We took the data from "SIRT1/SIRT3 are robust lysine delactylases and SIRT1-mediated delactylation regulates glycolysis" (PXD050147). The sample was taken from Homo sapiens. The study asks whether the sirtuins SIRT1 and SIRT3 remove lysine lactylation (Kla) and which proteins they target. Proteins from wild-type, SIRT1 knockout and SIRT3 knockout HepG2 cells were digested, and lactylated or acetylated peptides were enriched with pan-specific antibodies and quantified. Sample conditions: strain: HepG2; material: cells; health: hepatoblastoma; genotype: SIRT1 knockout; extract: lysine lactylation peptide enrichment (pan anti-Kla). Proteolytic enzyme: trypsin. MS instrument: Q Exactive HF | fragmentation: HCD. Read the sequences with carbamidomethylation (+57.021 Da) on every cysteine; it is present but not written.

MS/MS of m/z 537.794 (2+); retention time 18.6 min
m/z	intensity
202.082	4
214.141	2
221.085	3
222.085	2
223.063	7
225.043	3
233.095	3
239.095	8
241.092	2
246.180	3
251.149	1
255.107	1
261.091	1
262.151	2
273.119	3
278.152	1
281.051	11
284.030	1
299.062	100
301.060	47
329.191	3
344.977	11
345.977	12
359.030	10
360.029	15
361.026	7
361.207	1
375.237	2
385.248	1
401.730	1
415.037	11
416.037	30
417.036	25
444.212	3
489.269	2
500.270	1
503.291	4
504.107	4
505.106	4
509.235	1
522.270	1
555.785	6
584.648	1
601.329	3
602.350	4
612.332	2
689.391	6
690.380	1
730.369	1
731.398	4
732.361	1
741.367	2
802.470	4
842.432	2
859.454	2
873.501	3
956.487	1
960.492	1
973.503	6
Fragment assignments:
b2	202.08
y2	246.18
b3-H2O	255.11
b3	273.12
y3	361.21
y4	489.27
y6	802.47
y7	873.50
Best candidate: NSALK[+72.0211]QDVK
Chance of being right: 0.40
Other possibilities: n/a